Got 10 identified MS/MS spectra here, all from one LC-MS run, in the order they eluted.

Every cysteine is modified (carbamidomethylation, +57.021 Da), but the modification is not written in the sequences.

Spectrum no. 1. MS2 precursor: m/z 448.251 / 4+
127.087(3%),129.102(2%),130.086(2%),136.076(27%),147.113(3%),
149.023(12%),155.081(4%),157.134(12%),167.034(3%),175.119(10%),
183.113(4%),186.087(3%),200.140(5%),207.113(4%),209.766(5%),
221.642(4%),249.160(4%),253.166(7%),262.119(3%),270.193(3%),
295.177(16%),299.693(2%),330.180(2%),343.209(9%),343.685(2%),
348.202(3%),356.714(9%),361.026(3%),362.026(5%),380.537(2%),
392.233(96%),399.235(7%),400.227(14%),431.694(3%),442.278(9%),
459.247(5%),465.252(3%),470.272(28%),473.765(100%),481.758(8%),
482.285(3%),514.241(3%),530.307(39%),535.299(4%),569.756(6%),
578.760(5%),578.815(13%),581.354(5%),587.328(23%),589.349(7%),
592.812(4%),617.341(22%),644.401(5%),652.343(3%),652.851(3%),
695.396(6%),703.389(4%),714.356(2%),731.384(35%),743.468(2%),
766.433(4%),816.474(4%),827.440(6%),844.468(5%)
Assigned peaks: b2-NH3++ at 127.087; imm(Y) at 136.076; y1 at 175.119; int. AN at 186.087; b2-NH3 at 253.166; int. FN at 262.119; b2 at 270.193; y5++ at 299.693; y3 at 343.209; y6-NH3++ at 348.202; y6++ at 356.714; y7++ at 392.233; b3 at 399.235; a4 at 442.278; y8-NH3++ at 465.252; b4 at 470.272; y8++ at 473.765; y4-NH3 at 482.285; y9++ at 530.307; y10-NH3++ at 578.815; y5-NH3 at 581.354; y10++ at 587.328; a5 at 589.349; b5 at 617.341; y11-NH3++ at 652.343; y6-NH3 at 695.396; a6 at 703.389; b6-NH3 at 714.356; b6 at 731.384; y7-NH3 at 766.433; a7 at 816.474; b7-NH3 at 827.440; b7 at 844.468
Potential peptides:
- LREAFNLYANVRPAR 0.99

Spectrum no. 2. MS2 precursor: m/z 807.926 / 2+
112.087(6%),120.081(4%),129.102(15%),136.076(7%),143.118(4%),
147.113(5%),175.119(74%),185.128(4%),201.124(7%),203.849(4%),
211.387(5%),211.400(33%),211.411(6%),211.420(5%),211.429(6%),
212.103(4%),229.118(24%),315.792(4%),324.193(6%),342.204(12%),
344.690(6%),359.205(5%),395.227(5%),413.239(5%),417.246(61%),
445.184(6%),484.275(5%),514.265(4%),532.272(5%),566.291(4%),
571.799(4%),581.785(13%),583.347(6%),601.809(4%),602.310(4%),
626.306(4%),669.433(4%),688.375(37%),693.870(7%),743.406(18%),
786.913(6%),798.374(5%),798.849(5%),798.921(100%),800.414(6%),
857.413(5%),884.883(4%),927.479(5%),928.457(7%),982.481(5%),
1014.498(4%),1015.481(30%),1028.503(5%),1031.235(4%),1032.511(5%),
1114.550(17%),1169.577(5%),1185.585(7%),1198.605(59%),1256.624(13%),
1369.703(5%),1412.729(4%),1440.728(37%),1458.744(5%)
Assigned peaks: imm(R-NH3) at 112.087; y1 at 175.119; int. LA at 185.128; a2 at 201.124; b2 at 229.118; b3-H2O at 324.193; b3 at 342.204; b4-H2O at 395.227; b4 at 413.239; y3 at 417.246; b5 at 484.275; y4-H2O at 514.265; y4 at 532.272; y10++ at 566.291; b6 at 583.347; y11++ at 601.809; y11++ iso1 at 602.310; y5 at 688.375; y13++ at 693.870; y14++ at 743.406; prec-H2O++ at 798.921; y7-NH3 at 857.413; b10 at 927.479; y8-NH3 at 928.457; y9-H2O at 1014.498; y9-NH3 at 1015.481; y9 at 1032.511; y10-NH3 at 1114.550; y11-NH3 at 1185.585; b12 at 1198.605; y12-NH3 at 1256.624; y13-NH3 at 1369.703; a14 at 1412.729; b14 at 1440.728
Potential peptides:
- EVLAAVSAADRDIER 0.99

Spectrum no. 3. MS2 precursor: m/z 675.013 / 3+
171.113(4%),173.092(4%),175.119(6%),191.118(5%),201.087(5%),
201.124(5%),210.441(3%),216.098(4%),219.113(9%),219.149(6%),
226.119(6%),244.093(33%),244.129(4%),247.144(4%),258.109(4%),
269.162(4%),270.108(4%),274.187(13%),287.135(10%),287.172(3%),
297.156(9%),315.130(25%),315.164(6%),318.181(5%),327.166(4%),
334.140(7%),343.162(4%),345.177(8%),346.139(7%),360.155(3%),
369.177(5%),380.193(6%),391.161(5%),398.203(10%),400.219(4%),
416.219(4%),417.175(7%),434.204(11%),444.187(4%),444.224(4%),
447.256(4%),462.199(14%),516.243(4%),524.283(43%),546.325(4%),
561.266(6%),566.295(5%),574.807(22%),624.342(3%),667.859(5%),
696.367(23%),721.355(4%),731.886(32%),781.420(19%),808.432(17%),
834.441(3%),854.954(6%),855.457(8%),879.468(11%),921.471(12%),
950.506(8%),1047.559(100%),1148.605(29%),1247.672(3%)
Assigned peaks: int. VA at 171.113; y1 at 175.119; int. AF-CO at 191.118; int. VT at 201.124; a3 at 216.098; int. AF at 219.113; int. FV-CO at 219.149; int. GSV-H2O at 226.119; b3 at 244.093; int. GSV at 244.129; int. FV at 247.144; int. ADA at 258.109; y2 at 274.187; a4 at 287.135; int. PAAG at 297.156; b4 at 315.130; int. VAGS at 315.164; int. AFV at 318.181; int. DAF at 334.140; int. GSVT at 345.177; a5 at 434.204; b5-H2O at 444.187; b5 at 462.199; y10++ at 524.283; b6 at 561.266; y4 at 566.295; y11++ at 574.807; y12++ at 624.342; y13++ at 667.859; y14++ at 696.367; y15++ at 731.886; y16++ at 781.420; y7 at 808.432; y17++ at 854.954; y17++ iso1 at 855.457; y8 at 879.468; y9 at 950.506; y10 at 1047.559; y11 at 1148.605; y12 at 1247.672
Potential peptides:
- GADAFVAGSVTPAAGGKYEVR 0.99

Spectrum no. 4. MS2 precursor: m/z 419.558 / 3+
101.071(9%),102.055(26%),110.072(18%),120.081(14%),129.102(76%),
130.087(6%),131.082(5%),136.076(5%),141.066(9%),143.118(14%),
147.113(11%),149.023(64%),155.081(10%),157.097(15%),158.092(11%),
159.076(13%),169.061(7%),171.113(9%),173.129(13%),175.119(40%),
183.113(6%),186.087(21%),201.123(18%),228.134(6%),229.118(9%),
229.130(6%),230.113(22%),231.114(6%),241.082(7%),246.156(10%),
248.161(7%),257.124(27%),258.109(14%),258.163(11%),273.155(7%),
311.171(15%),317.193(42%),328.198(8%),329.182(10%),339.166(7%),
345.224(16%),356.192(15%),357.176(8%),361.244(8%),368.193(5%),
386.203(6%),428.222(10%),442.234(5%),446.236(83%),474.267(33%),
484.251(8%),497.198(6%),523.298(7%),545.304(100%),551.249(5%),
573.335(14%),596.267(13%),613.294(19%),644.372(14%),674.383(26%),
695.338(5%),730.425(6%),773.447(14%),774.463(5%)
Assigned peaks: imm(Q) at 101.071; imm(E) at 102.055; int. AV-CO at 143.118; a2 at 158.092; b2-NH3 at 169.061; int. AV at 171.113; y1 at 175.119; b2 at 186.087; int. EV-CO at 201.123; int. VQ at 228.134; int. EV at 229.118; a3 at 229.130; int. QE-CO at 230.113; int. QE-CO iso1 at 231.114; y2 at 246.156; b3 at 257.124; int. QE at 258.109; y5++ at 273.155; y3 at 317.193; a4 at 328.198; b4-NH3 at 339.166; b4 at 356.192; int. VQE at 357.176; y4-H2O at 428.222; y8-H2O++ at 442.234; y4 at 446.236; b5 at 484.251; y5 at 545.304; b6-NH3 at 596.267; b6 at 613.294; y6 at 644.372; b7-NH3 at 695.338
Potential peptides:
- ANAVQEVVEAAR 0.99

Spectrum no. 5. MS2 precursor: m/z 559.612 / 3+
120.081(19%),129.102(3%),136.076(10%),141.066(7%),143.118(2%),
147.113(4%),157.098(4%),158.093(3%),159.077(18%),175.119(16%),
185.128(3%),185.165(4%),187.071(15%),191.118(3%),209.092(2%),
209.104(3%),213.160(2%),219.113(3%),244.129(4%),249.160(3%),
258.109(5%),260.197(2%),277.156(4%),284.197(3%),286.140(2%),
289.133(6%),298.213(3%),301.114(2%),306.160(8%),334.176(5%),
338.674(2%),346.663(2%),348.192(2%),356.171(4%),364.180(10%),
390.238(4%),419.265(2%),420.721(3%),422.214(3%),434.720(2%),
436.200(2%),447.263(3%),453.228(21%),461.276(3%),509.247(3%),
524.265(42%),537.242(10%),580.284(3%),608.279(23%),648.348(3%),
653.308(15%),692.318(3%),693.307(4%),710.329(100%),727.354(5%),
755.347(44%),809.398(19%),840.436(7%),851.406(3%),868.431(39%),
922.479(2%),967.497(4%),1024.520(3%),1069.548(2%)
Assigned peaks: imm(F) at 120.081; int. VG-CO at 129.102; int. VG at 157.098; y1-NH3 at 158.093; a2 at 159.077; y1 at 175.119; int. LV-CO at 185.165; b2 at 187.071; int. AF-CO at 191.118; int. HA at 209.104; int. LV at 213.160; int. AF at 219.113; int. GEA at 258.109; int. VGE at 286.140; y2-NH3 at 289.133; b3 at 301.114; y2 at 306.160; y6-H2O++ at 346.663; int. HAF at 356.171; int. ANVH at 422.214; b8++ at 434.720; y3-NH3 at 436.200; y3 at 453.228; a5 at 509.247; y4 at 524.265; b5 at 537.242; a6 at 580.284; b6 at 608.279; y5 at 653.308; y6-H2O at 692.318; y6-NH3 at 693.307; y6 at 710.329; a7 at 727.354; b7 at 755.347; y7 at 809.398; a8 at 840.436; b8-NH3 at 851.406; b8 at 868.431; y8 at 922.479; b9 at 967.497; b10 at 1024.520; y9 at 1069.548
Potential peptides:
- DANVHAFLVGEAFMR 0.99

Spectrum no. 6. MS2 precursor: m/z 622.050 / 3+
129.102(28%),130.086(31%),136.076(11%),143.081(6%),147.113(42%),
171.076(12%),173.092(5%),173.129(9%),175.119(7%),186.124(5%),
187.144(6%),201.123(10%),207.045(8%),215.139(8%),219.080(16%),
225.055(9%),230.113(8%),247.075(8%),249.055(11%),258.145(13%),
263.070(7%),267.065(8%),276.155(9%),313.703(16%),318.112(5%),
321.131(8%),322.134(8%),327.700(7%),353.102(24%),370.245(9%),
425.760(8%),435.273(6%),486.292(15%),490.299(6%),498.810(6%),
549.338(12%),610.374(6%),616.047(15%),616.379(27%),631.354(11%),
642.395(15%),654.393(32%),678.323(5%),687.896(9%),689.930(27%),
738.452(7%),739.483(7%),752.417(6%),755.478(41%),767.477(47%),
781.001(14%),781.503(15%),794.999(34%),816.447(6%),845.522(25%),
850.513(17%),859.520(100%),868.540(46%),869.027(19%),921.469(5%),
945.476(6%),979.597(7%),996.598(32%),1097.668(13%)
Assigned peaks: y1-H2O at 129.102; y1-NH3 at 130.086; b2 at 143.081; y1 at 147.113; int. LT-CO at 187.144; int. LT at 215.139; int. TQ at 230.113; y2-H2O at 258.145; y2 at 276.155; b6++ at 327.700; b8-H2O++ at 425.760; y4 at 486.292; y8-NH3++ at 490.299; y8++ at 498.810; y9++ at 549.338; prec-H2O+++ at 616.047; prec-NH3+++ at 616.379; y5 at 642.395; b6 at 654.393; b12++ at 689.930; b13++ at 738.452; a7 at 739.483; y6 at 755.478; b7 at 767.477; b14++ at 794.999; b8-H2O at 850.513; b15++ at 859.520; y8-NH3 at 979.597; y9 at 1097.668
Potential peptides:
- AALRELLTQLLRPLEK 0.99

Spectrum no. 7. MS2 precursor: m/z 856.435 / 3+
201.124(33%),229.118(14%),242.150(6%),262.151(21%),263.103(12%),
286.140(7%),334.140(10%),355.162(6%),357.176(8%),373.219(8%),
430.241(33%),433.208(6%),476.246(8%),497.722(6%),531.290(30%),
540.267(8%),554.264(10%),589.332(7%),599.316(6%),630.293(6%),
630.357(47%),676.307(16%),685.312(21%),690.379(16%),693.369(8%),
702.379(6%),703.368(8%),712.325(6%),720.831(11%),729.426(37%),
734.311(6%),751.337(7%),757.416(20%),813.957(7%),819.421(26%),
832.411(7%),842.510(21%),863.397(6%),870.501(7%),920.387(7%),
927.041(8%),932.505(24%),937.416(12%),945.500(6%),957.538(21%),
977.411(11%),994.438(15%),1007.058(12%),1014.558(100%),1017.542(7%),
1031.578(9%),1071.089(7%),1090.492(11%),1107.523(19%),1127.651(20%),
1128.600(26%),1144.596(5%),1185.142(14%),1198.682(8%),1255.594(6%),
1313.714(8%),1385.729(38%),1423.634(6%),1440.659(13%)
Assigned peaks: int. LD at 229.118; b2 at 242.150; int. FD at 263.103; int. IGD at 286.140; int. FDA at 334.140; b3 at 357.176; y3 at 373.219; y4 at 430.241; int. GLFD at 433.208; b9++ at 497.722; y5 at 531.290; b10++ at 554.264; y6 at 630.357; b12-H2O++ at 676.307; b12++ at 685.312; b13++ at 720.831; y7 at 729.426; b7-NH3 at 734.311; b7 at 751.337; y8 at 842.510; b16++ at 863.397; b8-NH3 at 920.387; b8 at 937.416; y9 at 957.538; b9-NH3 at 977.411; b9 at 994.438; y10 at 1014.558; b10-NH3 at 1090.492; b10 at 1107.523; y11 at 1127.651; y12 at 1198.682; y13 at 1313.714; b13-NH3 at 1423.634; b13 at 1440.659
Potential peptides:
- QLDAHDAWGLFDAIGDLVVTGPTR 0.99
Further peaks fit a co-eluting peptide: SLLDQCLLLKPEQVIETIVDSR, 3+, precursor 857.14. Ions: b2 at 201.124; y2 at 262.151; y4 at 476.246; y5 at 589.332; y6 at 690.379; y7 at 819.421; y8 at 932.505; y9 at 1031.578; y12 at 1385.729

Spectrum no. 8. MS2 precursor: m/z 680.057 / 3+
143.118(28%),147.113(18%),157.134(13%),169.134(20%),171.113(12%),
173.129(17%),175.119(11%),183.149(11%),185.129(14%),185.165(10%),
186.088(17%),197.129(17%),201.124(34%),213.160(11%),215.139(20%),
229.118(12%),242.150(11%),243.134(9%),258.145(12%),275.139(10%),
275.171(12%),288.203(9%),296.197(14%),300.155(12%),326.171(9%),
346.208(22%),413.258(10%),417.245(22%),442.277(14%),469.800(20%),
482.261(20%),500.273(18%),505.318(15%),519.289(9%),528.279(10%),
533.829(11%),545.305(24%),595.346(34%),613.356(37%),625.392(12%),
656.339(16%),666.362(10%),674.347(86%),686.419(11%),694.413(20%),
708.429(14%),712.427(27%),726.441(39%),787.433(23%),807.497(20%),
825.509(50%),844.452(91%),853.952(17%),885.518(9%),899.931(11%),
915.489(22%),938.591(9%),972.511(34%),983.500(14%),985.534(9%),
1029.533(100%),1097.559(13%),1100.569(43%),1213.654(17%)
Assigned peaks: int. GI-CO at 143.118; y1 at 147.113; int. LA-CO at 157.134; int. GI at 171.113; a2 at 173.129; int. LA at 185.129; int. IV-CO at 185.165; int. AGG at 186.088; b2 at 201.124; int. IV at 213.160; int. IE-CO at 215.139; int. DL at 229.118; int. LAG at 242.150; int. IE at 243.134; y2-NH3 at 258.145; y2 at 275.171; b3-H2O at 296.197; int. LAD at 300.155; y3 at 346.208; y4 at 417.245; b5-H2O at 482.261; b5 at 500.273; y5-NH3 at 528.279; y5 at 545.305; b6-H2O at 595.346; b6 at 613.356; y6-H2O at 656.339; y6 at 674.347; b7-H2O at 708.429; b7 at 726.441; y7 at 787.433; b8-H2O at 807.497; b8 at 825.509; y8 at 844.452; y9 at 915.489; b9 at 938.591; y10 at 972.511; y11 at 1029.533; y12 at 1100.569; y13 at 1213.654
Potential peptides:
- ISLADLIVLAGGAGIEQAAQK 0.99

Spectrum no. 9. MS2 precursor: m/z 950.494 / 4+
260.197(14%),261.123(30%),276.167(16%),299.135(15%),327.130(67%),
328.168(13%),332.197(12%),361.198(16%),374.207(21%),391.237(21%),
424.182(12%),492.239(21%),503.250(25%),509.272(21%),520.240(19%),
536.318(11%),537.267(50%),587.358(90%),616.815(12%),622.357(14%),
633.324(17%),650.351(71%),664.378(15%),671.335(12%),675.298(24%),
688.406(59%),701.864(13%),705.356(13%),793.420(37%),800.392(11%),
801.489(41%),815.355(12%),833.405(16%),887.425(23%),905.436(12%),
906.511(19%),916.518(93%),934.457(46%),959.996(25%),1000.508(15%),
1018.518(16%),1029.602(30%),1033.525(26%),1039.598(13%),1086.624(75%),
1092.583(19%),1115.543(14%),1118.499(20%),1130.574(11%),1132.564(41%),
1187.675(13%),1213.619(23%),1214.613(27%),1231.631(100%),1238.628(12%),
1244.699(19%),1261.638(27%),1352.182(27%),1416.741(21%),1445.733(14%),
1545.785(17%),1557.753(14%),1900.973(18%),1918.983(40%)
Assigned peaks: y2 at 260.197; int. PY at 261.123; int. PDN at 327.130; int. PVM at 328.168; y3-NH3 at 374.207; y3 at 391.237; int. PDNP at 424.182; int. PYIE at 503.250; int. PDNPI at 537.267; y5 at 587.358; int. PDNPII at 650.351; b6 at 671.335; int. PYIEGD at 675.298; y6 at 688.406; b7-H2O at 800.392; y7 at 801.489; b8-H2O at 887.425; b8 at 905.436; y8 at 916.518; y18++ at 959.996; b9-H2O at 1000.508; b9 at 1018.518; y9 at 1029.602; y10 at 1086.624; b10-NH3 at 1115.543; b10 at 1132.564; y11 at 1187.675; b11-H2O at 1213.619; b11-NH3 at 1214.613; b11 at 1231.631; y12 at 1244.699; y14 at 1416.741; y15 at 1545.785; b14 at 1557.753; y18-H2O at 1900.973; y18 at 1918.983
Potential peptides:
- ITVNQDFSLNVPDNPIIPYIEGDGTGLDITPVMIK 0.99

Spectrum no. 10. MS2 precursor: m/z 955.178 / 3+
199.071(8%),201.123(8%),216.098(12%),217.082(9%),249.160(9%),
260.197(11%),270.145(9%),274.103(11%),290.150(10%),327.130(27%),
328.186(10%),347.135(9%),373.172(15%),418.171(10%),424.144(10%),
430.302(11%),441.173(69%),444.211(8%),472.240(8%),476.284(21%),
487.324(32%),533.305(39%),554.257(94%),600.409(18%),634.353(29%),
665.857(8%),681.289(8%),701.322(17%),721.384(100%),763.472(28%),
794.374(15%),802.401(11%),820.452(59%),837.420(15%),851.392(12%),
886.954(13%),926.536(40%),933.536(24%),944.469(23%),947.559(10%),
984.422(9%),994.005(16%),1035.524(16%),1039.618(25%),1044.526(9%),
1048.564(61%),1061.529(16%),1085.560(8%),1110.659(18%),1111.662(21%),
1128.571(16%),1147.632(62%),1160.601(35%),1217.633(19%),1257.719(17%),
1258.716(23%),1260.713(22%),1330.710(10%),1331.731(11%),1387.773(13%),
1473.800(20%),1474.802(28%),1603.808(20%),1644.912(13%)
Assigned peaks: int. LS at 201.123; a2 at 249.160; int. SDA at 274.103; int. IVD at 328.186; int. GLSD at 373.172; y4 at 476.284; y5 at 533.305; y6 at 634.353; b6 at 681.289; y7 at 721.384; b7 at 794.374; y8 at 820.452; b8 at 851.392; y9 at 933.536; y10 at 1048.564; b10 at 1061.529; y11 at 1147.632; b11 at 1160.601; b12 at 1217.633; y12 at 1260.713; b13 at 1330.710; b16 at 1603.808
Potential peptides:
- LYGSMELGPLVGLSDAIVDLVSTGSTLR 0.99

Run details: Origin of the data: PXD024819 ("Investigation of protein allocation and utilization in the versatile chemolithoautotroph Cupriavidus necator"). Taxon: Cupriavidus necator H16. Digestion: trypsin. The measurements used Q Exactive HF as the mass spectrometer and HCD for fragmentation.